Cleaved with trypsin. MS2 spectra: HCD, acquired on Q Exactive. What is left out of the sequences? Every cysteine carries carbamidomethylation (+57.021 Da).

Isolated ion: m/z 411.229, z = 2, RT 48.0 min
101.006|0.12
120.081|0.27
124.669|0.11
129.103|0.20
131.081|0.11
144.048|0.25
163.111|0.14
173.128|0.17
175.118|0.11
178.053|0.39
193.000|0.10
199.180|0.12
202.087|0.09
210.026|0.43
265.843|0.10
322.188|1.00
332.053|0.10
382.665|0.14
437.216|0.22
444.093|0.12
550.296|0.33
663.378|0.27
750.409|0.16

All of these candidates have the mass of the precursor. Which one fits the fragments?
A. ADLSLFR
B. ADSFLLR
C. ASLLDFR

Best fit: C
Matched b and y ions: 3 for A, 2 for B and 6 for C.

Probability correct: 0.98
Peak labels: F immonium 120.081, a2 131.081, y1 175.118, y2 322.188, y3 437.216, y4 550.296, y5 663.378, y6 750.409